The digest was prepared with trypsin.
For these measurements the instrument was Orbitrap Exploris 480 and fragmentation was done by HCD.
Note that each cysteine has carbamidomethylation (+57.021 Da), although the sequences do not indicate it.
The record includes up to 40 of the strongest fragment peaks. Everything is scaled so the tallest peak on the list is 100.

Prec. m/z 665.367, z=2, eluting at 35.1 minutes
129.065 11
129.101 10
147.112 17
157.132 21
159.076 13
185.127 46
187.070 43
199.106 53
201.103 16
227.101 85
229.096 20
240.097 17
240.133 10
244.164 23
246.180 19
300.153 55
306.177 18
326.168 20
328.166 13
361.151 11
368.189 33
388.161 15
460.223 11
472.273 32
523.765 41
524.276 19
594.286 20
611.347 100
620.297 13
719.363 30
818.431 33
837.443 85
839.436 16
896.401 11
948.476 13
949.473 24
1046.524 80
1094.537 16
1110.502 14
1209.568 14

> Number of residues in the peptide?
Number of residues: 12.

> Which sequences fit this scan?
ALVPMVVEQTSR 90%

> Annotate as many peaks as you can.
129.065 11 ?
129.101 10 ?
147.112 17 ?
157.132 21 a2
159.076 13 ?
185.127 46 b2
187.070 43 ?
199.106 53 ?
201.103 16 ?
227.101 85 ?
229.096 20 ?
240.097 17 ?
240.133 10 ?
244.164 23 ?
246.180 19 ?
300.153 55 ?
306.177 18 ?
326.168 20 ?
328.166 13 internal VPM
361.151 11 ?
368.189 33 ?
388.161 15 ?
460.223 11 ?
472.273 32 ?
523.765 41 y9++
524.276 19 ?
594.286 20 ?
611.347 100 ?
620.297 13 y5
719.363 30 y6
818.431 33 y7
837.443 85 ?
839.436 16 ?
896.401 11 ?
948.476 13 ?
949.473 24 y8
1046.524 80 y9
1094.537 16 ?
1110.502 14 ?
1209.568 14 ?

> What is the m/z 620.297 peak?
At m/z 620.297: y5, corresponding to the last 5 residues (EQTSR), charge 1+.

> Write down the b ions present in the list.
b2.

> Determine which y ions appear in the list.
y5, y6, y7, y8 and y9.